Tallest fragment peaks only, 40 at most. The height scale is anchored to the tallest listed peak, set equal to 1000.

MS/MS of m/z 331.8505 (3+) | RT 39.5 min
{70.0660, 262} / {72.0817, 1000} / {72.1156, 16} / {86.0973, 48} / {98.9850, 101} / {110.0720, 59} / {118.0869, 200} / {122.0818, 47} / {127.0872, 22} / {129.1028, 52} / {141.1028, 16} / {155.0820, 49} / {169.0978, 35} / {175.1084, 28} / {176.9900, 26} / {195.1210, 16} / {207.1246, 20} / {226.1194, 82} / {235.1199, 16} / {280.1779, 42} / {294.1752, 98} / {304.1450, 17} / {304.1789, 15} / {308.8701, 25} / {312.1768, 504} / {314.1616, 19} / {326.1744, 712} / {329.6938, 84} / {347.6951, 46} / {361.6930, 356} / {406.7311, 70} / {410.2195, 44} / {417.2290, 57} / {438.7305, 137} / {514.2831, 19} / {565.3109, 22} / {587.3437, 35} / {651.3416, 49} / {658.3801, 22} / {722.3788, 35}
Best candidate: RM(ox)LPHAPGV, probability 99%
Mods: oxidation on M2
Theoretical neutral mass: 992.5226 Da
Precursor error: +7.1 ppm
Share of listed intensity explained: 74%
Bond coverage: 7 of 8
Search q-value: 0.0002
Order not shown by the fragments: R1-M2
Ions assigned:
ion	m/z
imm. P	70.0660
imm. V	72.0817
imm. L/I	86.0973
imm. H	110.0720
y1	118.0869
internal PG-28	127.0872
internal AP-28	141.1028
internal PG	155.0820
internal AP	169.0978
y2	175.1084
internal PH-28	207.1246
internal APG	226.1194
internal PH	235.1199
b2	304.1450
b5^2	326.1744
b6^2	361.6930
b7^2	410.2195
b3	417.2290
b8^2	438.7305
b4	514.2831
b5-64	587.3437
b5	651.3416
b6-64	658.3801
b6	722.3788

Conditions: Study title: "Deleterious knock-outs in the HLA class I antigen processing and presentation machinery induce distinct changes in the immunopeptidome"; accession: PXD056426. In terms of species, the sample is from Homo sapiens. Sample conditions: strain: HAP1; material: cultured cells; extract: HLA class I immunopeptides (W6/32 immunoprecipitation). No enzymatic digestion preceded the measurement of these peptides. Instrument used: Q Exactive HF. Fragmentation used: HCD.